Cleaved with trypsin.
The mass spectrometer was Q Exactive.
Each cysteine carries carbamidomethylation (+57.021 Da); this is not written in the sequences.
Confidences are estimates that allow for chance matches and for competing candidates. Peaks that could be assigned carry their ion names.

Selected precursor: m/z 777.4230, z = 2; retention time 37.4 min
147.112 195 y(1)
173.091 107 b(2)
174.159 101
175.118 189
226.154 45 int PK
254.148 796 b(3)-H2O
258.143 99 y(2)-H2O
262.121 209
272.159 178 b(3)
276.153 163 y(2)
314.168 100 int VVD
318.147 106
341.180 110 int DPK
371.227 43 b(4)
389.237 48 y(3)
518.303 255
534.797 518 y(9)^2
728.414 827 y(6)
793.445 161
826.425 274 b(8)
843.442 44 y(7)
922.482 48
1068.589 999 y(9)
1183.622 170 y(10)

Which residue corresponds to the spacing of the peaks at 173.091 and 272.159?
The observed gap, 99.068, agrees with the residue mass of valine (V), 99.068.

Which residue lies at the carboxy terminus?
Lysine, i.e. K.

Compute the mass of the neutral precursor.
(m/z − 1.00728) × 2 = 1552.831 Da.

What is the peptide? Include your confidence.
1) ATVVDPKDPELLEK (prob. 99%)

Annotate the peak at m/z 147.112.
The peak at m/z 147.112 belongs to y(1), i.e. the last residue (K), charge 1+.

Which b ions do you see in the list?
b2, b3, b4 and b8.

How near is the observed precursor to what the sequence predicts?
Referenced to the computed m/z of 777.4247, the error is -2.2 ppm.

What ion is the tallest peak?
At m/z 1068.589: y(9), corresponding to the last 9 residues (PKDPELLEK), charge 1+.